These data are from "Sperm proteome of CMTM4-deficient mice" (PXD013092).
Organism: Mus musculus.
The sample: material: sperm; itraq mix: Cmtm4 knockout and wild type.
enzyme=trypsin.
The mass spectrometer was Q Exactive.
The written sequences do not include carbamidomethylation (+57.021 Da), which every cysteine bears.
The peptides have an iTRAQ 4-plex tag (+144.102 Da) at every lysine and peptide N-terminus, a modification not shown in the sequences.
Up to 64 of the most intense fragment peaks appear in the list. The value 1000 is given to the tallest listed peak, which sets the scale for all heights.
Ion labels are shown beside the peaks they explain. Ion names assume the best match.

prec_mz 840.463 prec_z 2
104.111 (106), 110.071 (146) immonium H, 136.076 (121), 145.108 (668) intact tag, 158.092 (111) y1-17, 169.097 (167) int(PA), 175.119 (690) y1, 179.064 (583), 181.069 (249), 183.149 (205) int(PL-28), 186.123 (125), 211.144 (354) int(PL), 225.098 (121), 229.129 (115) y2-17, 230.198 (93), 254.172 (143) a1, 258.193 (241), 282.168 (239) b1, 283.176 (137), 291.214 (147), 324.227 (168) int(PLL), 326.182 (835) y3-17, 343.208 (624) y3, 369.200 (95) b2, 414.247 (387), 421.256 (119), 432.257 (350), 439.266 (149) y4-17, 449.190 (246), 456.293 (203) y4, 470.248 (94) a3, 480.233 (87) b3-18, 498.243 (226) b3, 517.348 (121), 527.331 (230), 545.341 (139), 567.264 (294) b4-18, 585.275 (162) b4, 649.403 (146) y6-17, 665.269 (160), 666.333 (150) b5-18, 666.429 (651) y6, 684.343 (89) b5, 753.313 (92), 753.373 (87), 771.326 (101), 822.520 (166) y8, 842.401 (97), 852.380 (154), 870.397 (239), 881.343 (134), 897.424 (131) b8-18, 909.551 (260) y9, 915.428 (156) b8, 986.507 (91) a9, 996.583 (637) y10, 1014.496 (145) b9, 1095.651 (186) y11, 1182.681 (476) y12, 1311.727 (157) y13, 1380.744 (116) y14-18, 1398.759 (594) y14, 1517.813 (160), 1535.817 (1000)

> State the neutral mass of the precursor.
It is 1678.911 Da, since (m/z − 1.00728) × 2 gives that value.

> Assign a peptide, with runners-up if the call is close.
- HSESVSSGVPLLPAR | 99%

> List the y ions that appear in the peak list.
y1, y3, y4, y6, y8, y9, y10, y11, y12, y13 and y14.

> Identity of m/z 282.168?
The peak at m/z 282.168 is b1: the first residue (H), charge 1+.